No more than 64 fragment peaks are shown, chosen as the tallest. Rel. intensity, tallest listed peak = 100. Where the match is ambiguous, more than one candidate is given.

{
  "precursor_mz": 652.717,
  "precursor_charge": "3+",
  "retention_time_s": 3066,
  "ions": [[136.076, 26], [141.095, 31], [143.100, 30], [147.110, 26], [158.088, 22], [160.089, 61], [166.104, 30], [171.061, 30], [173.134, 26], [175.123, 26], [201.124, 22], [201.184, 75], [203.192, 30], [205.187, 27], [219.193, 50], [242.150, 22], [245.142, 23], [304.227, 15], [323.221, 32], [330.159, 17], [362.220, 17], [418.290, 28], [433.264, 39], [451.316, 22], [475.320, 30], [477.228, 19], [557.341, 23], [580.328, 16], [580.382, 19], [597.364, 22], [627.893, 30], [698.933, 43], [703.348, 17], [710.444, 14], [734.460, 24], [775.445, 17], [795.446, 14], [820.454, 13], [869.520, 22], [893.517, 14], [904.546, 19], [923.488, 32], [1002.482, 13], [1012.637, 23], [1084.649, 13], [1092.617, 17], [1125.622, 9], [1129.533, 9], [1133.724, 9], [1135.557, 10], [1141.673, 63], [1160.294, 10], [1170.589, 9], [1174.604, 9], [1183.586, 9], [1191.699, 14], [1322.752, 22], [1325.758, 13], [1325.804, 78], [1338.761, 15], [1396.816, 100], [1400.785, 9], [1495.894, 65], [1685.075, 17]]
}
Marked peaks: [(433.264, "b1"), (1012.637, "b3"), (1141.673, "b4"), (627.893, "b5^2"), (1325.804, "b6"), (1396.816, "b7"), (698.933, "b7^2"), (1495.894, "b8"), (869.520, "b10^2"), (201.124, "y2-H2O"), (242.150, "int(AAV)")]
Leading candidate: (+304.21)-QFK(+304.21)EIAAVIETV (high)
Molecular formula: C76[13C]14H150N20[15N]2O25; Monoisotopic mass: 1955.1553 Da; Intensity explained: 31%; Cleavages seen: 8 of 11; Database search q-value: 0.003; Neutral mass: 1955.129 Da; Order not fixed by the main ion series: F2-K3, I9-E10, T11-V12

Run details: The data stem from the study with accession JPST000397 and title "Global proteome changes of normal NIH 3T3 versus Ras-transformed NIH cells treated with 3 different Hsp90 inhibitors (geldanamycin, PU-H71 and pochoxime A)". Species sampled: Mus musculus. The protein sample was treated with trypsin for digestion. Instrument: TripleTOF 5600.